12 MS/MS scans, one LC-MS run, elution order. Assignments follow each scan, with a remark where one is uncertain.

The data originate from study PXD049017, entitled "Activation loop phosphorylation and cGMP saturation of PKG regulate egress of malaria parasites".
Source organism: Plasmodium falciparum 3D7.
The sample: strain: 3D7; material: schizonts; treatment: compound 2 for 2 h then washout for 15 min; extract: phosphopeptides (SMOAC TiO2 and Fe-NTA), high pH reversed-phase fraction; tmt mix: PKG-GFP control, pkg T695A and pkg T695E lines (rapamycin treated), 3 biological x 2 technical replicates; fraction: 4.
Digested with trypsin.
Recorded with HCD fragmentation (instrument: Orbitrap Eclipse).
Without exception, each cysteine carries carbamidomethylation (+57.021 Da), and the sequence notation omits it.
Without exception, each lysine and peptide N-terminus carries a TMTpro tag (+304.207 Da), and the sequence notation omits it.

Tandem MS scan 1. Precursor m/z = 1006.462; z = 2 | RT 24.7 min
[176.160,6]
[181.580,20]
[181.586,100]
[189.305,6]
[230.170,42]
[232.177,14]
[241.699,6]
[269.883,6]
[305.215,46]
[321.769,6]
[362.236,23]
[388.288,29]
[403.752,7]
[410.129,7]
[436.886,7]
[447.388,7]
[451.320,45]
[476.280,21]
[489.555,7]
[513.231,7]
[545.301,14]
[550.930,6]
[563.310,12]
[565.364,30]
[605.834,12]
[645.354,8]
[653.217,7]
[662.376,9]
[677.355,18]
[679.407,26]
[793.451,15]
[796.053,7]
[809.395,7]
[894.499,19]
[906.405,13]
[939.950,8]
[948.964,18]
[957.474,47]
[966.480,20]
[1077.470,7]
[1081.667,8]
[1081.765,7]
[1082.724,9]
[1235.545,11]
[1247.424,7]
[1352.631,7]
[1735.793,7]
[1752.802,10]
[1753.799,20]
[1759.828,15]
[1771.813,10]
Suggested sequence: GNSNCS[+79.9663]NTNNNK
ID confidence: firm, 98%
Formula: C63[13C]14H129N22[15N]4O32PS | Bond coverage: 9 of 11 | Species: Plasmodium falciparum | Order taken from the database: C5-N7
Fragment matches: y1 (451.320), y2 (565.364), y3 (679.407), y4 (793.451), y5 (894.499), b1 (362.236), b2 (476.280), b3 (563.310), b4 (677.355), y3-NH3 (662.376), b3-H2O (545.301), b6-H3PO4 (906.405), b9-H3PO4 (1235.545), precursor-H3PO4++ (957.474), cleaved tag (305.215)

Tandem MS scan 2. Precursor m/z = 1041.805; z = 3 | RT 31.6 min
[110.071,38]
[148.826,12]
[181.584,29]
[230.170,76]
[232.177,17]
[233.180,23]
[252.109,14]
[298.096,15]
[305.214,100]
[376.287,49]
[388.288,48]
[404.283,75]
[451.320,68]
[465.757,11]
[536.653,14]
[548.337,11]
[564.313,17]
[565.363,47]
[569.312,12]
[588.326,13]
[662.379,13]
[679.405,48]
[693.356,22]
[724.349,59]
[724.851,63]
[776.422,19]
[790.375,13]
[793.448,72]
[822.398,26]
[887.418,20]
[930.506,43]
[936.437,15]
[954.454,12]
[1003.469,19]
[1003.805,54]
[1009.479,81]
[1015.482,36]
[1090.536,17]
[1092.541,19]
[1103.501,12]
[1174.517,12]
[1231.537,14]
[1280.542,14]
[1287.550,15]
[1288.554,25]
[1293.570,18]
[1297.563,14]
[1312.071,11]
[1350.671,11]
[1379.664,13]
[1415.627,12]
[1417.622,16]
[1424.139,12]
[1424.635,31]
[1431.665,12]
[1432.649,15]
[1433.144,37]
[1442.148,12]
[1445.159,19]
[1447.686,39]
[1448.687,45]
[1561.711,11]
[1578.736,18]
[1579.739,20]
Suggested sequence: VCEENRGTQS[+79.9663]PNNYCHNNNK
ID confidence: good, 95%
Formula: C111[13C]14H198N37[15N]4O46PS2 | Bond coverage: 13 of 19 | Species: Plasmodium falciparum | Order taken from the database: G7-S10, P11-Y14
Fragment matches: y1 (451.320), y2 (565.363), y3 (679.405), y4 (793.448), y5 (930.506), y5++ (465.757), y6 (1090.536), y10 (1578.736), y18++ (1280.542), b1 (404.283), b2 (564.313), b3 (693.356), b4 (822.398), b5 (936.437), b6 (1092.541), y2-NH3 (548.337), y3-NH3 (662.379), y4-NH3 (776.422), y10-NH3 (1561.711), b10-H3PO4 (1447.686), b10-H3PO4++ (724.349), a1 (376.287), int HN (252.109), int CH (298.096), imm(H) (110.071), cleaved tag (305.214), b10-H3PO4++ isotope (724.851), b10-H3PO4 isotope (1448.687), y10 isotope (1579.739)

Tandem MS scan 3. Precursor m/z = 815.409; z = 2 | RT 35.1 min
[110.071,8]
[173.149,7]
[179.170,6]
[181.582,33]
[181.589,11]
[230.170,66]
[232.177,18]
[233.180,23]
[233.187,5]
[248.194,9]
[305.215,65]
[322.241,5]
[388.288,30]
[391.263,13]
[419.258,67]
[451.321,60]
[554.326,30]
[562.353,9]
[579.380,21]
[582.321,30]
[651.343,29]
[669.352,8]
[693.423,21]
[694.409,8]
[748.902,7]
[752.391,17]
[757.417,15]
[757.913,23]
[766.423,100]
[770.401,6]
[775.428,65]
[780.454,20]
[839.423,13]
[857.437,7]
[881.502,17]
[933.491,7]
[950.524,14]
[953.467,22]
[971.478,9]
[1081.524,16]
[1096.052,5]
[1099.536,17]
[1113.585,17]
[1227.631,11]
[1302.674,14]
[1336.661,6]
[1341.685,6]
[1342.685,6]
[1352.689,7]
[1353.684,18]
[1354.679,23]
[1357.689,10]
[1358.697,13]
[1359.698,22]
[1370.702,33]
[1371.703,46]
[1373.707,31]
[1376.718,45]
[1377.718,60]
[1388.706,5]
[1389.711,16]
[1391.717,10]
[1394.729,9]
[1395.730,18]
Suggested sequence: NYS[+79.9663]TSNQK
ID confidence: tentative, 60%
Other candidates: NYSTS[+79.9663]NQK, speculative, 20%; NYST[+79.9663]SNQK, speculative, 15%
Positional isomers that this scan does not fully resolve.
Species: Plasmodium falciparum
Fragment matches for the first candidate: y1 (451.321), y2 (579.380), y3 (693.423), y4 (780.454), y5 (881.502), b1 (419.258), b2 (582.321), y2-NH3 (562.353), y6-H3PO4 (950.524), y7-H3PO4 (1113.585), b3-H3PO4 (651.343), b4-H3PO4 (752.391), b5-H3PO4 (839.423), b6-H3PO4 (953.467), b7-H3PO4 (1081.524), a1 (391.263), a2 (554.326), precursor-H3PO4++ (766.423), cleaved tag (305.215)

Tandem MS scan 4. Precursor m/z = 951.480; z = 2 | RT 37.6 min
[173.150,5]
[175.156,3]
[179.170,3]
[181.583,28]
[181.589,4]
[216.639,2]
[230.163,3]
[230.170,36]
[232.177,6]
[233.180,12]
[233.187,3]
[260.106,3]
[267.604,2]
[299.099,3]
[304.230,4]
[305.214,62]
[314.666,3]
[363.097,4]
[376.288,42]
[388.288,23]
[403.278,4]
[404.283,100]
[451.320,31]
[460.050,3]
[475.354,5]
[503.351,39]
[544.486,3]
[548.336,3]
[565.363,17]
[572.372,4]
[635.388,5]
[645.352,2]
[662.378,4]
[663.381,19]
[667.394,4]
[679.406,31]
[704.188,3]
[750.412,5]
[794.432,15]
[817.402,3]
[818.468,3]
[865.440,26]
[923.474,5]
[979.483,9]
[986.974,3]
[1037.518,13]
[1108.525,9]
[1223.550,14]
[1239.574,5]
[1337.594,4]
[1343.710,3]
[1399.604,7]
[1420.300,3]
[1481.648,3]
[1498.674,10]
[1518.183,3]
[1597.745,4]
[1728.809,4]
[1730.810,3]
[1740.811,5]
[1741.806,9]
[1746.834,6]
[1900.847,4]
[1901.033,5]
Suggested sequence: VVCSDNEDNNK
ID confidence: firm, 99%
Formula: C65[13C]14H130N18[15N]4O29S | Bond coverage: 10 of 10 | Species: Plasmodium falciparum | Order taken from the database: none
Fragment matches: y1 (451.320), y2 (565.363), y3 (679.406), y4 (794.432), y5 (923.474), y6 (1037.518), y8 (1239.574), y9 (1399.604), y10 (1498.674), b1 (404.283), b2 (503.351), b3 (663.381), b4 (750.412), b5 (865.440), b6 (979.483), b7 (1108.525), b8 (1223.550), b9 (1337.594), y2-NH3 (548.336), y3-NH3 (662.378), y10-NH3 (1481.648), a1 (376.288), a2 (475.354), a3 (635.388), int VC (260.106), int CSD (363.097), cleaved tag (305.214)

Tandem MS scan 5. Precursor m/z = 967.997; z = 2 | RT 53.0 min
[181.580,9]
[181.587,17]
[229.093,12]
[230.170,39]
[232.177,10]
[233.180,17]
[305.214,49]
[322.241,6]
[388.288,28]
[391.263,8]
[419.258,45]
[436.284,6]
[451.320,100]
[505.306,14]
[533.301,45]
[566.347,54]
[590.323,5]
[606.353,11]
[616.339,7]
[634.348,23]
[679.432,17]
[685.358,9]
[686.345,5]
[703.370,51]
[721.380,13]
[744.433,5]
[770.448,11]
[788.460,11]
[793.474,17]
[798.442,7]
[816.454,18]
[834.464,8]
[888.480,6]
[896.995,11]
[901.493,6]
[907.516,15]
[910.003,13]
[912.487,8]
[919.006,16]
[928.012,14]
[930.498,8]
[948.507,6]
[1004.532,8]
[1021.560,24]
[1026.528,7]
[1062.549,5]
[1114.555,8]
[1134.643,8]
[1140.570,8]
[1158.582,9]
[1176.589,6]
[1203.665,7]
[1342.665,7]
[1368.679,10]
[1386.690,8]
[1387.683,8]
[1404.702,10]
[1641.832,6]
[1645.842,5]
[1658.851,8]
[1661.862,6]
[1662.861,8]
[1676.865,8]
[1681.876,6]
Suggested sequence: NNTS[+79.9663]INNNIDK
ID confidence: firm, 99%
Formula: C65[13C]14H134N19[15N]4O30P | Bond coverage: 10 of 10 | Order taken from the database: none
Fragment matches: y1 (451.320), y2 (566.347), y3 (679.432), y4 (793.474), y5 (907.516), y6 (1021.560), y7 (1134.643), b1 (419.258), b2 (533.301), b3 (634.348), y6-NH3 (1004.532), y8-H3PO4 (1203.665), b3-H2O (616.339), b4-H3PO4 (703.370), b5-H3PO4 (816.454), b6-H3PO4 (930.498), b8-H3PO4 (1158.582), b10-H3PO4 (1386.690), a1 (391.263), a2 (505.306), a3 (606.353), precursor-H3PO4++ (919.006), int NN (229.093), cleaved tag (305.214), b10-H3PO4 isotope (1387.683)

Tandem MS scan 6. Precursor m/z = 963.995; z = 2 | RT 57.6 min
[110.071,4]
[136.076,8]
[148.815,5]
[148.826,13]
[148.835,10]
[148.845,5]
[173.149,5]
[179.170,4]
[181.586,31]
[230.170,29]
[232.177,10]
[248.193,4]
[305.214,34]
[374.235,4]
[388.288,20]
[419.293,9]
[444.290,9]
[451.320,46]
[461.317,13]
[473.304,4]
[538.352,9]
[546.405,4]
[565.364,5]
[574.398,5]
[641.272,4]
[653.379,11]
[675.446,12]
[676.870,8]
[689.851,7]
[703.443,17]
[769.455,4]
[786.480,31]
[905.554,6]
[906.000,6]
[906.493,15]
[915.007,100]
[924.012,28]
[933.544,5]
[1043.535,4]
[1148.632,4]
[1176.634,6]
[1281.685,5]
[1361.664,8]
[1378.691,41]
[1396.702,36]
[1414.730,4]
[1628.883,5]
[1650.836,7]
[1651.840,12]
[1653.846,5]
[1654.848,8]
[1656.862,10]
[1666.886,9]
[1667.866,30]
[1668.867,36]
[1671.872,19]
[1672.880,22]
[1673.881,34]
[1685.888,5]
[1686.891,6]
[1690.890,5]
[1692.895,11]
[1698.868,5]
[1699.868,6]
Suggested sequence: RLET[+79.9663]FNESDK
ID confidence: firm, 99%
Formula: C68[13C]14H134N17[15N]4O29P | Bond coverage: 6 of 9 | Order taken from the database: F5-E7, S8-D9
Fragment matches: y1 (451.320), y3 (653.379), y6 (1043.535), b1 (461.317), b2 (574.398), b3 (703.443), b4-H3PO4 (786.480), b5-H3PO4 (933.544), b7-H3PO4 (1176.634), b9-H3PO4 (1378.691), b9-H3PO4++ (689.851), a2 (546.405), a3 (675.446), precursor-H3PO4++ (915.007), cleaved tag (305.214)

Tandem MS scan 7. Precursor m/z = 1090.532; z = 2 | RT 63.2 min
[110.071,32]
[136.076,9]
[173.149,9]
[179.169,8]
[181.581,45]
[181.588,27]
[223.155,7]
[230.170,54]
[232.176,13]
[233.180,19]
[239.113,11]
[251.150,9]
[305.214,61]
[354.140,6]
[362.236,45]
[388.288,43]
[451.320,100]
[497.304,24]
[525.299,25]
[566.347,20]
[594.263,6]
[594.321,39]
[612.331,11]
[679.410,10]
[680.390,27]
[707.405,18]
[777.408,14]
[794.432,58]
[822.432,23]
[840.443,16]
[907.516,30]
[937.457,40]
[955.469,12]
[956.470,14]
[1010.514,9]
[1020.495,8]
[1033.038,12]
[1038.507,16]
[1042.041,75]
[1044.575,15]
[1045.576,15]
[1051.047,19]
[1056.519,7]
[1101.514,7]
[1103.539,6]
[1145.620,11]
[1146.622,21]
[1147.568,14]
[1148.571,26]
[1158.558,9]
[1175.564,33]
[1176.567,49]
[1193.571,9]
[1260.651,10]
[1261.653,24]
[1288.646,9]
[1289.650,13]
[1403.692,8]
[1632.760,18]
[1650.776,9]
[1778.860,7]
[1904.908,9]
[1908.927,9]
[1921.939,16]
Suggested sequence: GYS[+79.9663]LDDTHINNDK
ID confidence: firm, 98%
Formula: C78[13C]14H145N20[15N]4O34P | Bond coverage: 10 of 12 | Species: Plasmodium falciparum | Order taken from the database: S3-D5
Fragment matches: y1 (451.320), y2 (566.347), y3 (680.390), y4 (794.432), y5 (907.516), y6 (1044.575), y7 (1145.620), y8 (1260.651), b1 (362.236), b2 (525.299), y4-NH3 (777.408), b3-H3PO4 (594.321), b4-H3PO4 (707.405), b5-H3PO4 (822.432), b6-H3PO4 (937.457), b7-H3PO4 (1038.507), b8-H3PO4 (1175.564), b9-H3PO4 (1288.646), a2 (497.304), int HI-CO (223.155), int TH (239.113), int HI (251.150), int DTH (354.140), imm(H) (110.071), imm(Y) (136.076), cleaved tag (305.214), y6 isotope (1045.576), b9-H3PO4 isotope (1289.650)

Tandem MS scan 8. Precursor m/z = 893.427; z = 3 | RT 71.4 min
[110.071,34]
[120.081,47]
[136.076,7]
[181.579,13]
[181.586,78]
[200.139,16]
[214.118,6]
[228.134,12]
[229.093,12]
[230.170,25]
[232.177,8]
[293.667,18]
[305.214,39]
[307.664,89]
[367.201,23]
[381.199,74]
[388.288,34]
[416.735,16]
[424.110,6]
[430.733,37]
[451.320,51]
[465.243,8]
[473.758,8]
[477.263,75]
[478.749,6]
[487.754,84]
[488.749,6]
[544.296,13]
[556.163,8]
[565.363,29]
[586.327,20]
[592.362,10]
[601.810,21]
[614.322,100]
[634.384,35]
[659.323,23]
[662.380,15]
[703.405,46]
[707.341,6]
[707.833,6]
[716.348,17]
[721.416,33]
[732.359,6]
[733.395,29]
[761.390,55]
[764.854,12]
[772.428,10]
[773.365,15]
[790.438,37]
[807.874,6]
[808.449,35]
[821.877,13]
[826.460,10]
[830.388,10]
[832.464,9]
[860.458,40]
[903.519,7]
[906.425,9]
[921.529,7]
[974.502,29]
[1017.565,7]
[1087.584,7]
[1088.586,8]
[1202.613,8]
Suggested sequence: GDHFVNIDDNNNISSS[+79.9663]NK
ID confidence: good, 95%
Formula: C97[13C]14H175N28[15N]4O42P | Bond coverage: 15 of 17 | Species: Plasmodium falciparum | Order taken from the database: G1-D2
Fragment matches: y1 (451.320), y2 (565.363), y3 (732.359), y5 (906.425), b2 (477.263), b3 (614.322), b3++ (307.664), b4 (761.390), b4++ (381.199), b5 (860.458), b5++ (430.733), b6 (974.502), b6++ (487.754), b7 (1087.584), b7++ (544.296), b8 (1202.613), b8++ (601.810), b9++ (659.323), b10++ (716.348), b11++ (773.365), b12++ (830.388), y3-H3PO4 (634.384), y4-H3PO4 (721.416), y5-H3PO4 (808.449), y6-H3PO4 (921.529), b6-H2O++ (478.749), b10-H2O++ (707.341), b10-NH3++ (707.833), b11-NH3++ (764.854), b12-NH3++ (821.877), a3 (586.327), a4 (733.395), a5 (832.464), int NI-CO (200.139), int VN (214.118), int NI (228.134), int NN (229.093), imm(H) (110.071), imm(F) (120.081), cleaved tag (305.214), b7 isotope (1088.586)

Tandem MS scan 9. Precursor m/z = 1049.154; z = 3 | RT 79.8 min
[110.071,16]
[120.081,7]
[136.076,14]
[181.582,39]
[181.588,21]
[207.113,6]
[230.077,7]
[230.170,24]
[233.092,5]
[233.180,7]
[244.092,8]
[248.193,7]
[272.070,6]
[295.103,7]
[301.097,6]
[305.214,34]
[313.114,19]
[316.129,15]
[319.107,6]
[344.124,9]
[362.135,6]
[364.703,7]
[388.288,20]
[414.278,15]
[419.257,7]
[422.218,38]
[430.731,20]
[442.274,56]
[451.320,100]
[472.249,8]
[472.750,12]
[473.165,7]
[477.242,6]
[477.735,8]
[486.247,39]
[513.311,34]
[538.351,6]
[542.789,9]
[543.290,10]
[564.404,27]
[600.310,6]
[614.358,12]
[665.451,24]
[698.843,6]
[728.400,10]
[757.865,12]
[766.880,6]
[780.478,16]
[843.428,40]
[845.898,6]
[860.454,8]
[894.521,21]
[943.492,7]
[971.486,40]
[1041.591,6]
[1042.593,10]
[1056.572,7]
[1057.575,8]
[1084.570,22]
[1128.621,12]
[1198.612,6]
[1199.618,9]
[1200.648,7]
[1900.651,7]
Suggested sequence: HATNDQINES[+79.9663]YECASFNDTLK
ID confidence: firm, 98%
Formula: C118[13C]14H204N31[15N]4O49PS | Bond coverage: 15 of 20 | Species: Plasmodium falciparum | Order taken from the database: E9-A14
Fragment matches: y1 (451.320), y2 (564.404), y3 (665.451), y4 (780.478), y5 (894.521), y6 (1041.591), y7 (1128.621), b1 (442.274), b2 (513.311), b3 (614.358), b4 (728.400), b4++ (364.703), b5 (843.428), b5++ (422.218), b6 (971.486), b6++ (486.247), b7 (1084.570), b7++ (542.789), b8 (1198.612), b6-H2O++ (477.242), b6-NH3++ (477.735), b10-H3PO4++ (698.843), a1 (414.278), a6 (943.492), a7 (1056.572), int ND (230.077), int DQ (244.092), int CAS-H2O (301.097), int CAS (319.107), imm(H) (110.071), imm(F) (120.081), imm(Y) (136.076), cleaved tag (305.214), b7++ isotope (543.290), a7 isotope (1057.575), b8 isotope (1199.618)

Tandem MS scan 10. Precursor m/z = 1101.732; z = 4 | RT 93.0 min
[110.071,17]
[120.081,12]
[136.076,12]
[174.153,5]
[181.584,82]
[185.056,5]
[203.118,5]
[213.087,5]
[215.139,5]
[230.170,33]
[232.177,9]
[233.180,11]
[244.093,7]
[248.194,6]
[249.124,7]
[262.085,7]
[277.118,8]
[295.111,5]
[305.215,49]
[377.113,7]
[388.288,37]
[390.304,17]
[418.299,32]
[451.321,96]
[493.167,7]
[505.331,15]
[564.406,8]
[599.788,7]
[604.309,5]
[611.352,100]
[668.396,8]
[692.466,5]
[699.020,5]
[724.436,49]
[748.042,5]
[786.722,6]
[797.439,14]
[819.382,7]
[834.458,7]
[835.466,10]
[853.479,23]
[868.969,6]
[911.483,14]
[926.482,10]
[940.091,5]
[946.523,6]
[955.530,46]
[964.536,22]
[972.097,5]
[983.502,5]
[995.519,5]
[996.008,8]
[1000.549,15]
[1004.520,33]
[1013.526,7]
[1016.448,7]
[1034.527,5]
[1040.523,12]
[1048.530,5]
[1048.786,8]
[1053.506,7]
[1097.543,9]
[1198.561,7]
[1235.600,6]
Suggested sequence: ISYENEGHKS[+79.9663]DNEFDDNDDDDNM[+15.9949]FEICK
ID confidence: good, 90%
Formula: C163[13C]21H275N40[15N]6O72PS2 | Bond coverage: 12 of 27 | Species: Plasmodium falciparum | Order taken from the database: H8-M23
Fragment matches: y1 (451.321), y2 (611.352), y3 (724.436), y4 (853.479), y5 (1000.549), b1 (418.299), b2 (505.331), b3 (668.396), b4 (797.439), b5 (911.483), b6 (1040.523), b7 (1097.543), y4-H2O (835.466), a1 (390.304), int EN (244.093), int EF-CO (249.124), int NM[+15.9949] (262.085), int EF (277.118), int M[+15.9949]F (295.111), int DNM[+15.9949] (377.113), imm(H) (110.071), imm(F) (120.081), imm(Y) (136.076), cleaved tag (305.215)

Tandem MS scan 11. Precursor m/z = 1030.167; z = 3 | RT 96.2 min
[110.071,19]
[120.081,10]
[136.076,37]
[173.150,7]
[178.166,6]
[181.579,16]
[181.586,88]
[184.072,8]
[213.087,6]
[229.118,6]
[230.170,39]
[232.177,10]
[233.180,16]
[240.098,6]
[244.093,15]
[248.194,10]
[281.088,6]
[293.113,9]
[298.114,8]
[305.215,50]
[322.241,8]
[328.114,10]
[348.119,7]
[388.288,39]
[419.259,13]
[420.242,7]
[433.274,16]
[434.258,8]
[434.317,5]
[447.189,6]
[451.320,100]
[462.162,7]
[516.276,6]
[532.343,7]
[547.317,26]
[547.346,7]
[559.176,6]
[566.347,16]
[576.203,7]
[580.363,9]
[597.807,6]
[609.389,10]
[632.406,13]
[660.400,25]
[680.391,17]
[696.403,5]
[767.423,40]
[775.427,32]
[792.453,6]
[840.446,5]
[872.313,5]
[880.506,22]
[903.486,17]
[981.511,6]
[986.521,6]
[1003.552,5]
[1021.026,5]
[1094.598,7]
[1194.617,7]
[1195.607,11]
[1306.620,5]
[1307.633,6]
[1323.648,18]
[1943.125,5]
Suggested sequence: QNIDQQYEINNS[+79.9663]YDVISNDK
ID confidence: tentative, 60%
Other candidates: QNIDQQYEINNSY[+79.9663]DVISNDK, tentative, 40%
Positional isomers that this scan does not fully resolve.
Species: Plasmodium falciparum
Fragment matches for the first candidate: y1 (451.320), y2 (566.347), y3 (680.391), y4 (767.423), y5 (880.506), y7 (1094.598), b1 (433.274), b2 (547.317), b3 (660.400), b4 (775.427), b5 (903.486), b7 (1194.617), b8 (1323.648), b8-NH3 (1306.620), a3 (632.406), int ID (229.118), int DQ (244.093), int YE (293.113), imm(Y) (136.076), cleaved tag (305.215), b8-NH3 isotope (1307.633)

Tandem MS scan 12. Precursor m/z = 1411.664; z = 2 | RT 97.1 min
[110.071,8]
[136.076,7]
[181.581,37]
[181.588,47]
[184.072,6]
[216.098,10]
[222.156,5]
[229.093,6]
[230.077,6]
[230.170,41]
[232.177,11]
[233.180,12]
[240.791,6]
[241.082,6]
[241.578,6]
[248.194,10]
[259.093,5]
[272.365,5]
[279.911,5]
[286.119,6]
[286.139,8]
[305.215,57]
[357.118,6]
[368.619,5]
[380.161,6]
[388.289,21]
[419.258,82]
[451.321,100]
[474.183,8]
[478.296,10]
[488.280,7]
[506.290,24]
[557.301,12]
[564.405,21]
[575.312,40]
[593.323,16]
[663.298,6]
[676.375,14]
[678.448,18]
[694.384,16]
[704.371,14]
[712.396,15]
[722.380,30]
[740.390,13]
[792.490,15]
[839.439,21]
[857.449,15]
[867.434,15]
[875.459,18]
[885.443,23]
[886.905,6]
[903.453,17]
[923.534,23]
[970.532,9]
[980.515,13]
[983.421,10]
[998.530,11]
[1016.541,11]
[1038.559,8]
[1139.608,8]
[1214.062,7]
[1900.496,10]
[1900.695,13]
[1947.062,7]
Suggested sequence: NSSFYIS[+79.9663]QEENTDMNNIK
ID confidence: firm, 98%
Formula: C105[13C]14H187N26[15N]4O44PS | Bond coverage: 13 of 17 | Species: Plasmodium falciparum | Order taken from the database: S7-N11
Fragment matches: y1 (451.321), y2 (564.405), y3 (678.448), y4 (792.490), y5 (923.534), y6 (1038.559), y7 (1139.608), b1 (419.258), b2 (506.290), b3 (593.323), b4 (740.390), b5 (903.453), b6 (1016.541), b2-H2O (488.280), b3-H2O (575.312), b4-H2O (722.380), b5-H2O (885.443), b6-H2O (998.530), a2 (478.296), a4 (712.396), a5 (875.459), int NT (216.098), int NN (229.093), int EE-H2O (241.082), int EE (259.093), int EENT (474.183), imm(Y) (136.076), cleaved tag (305.215)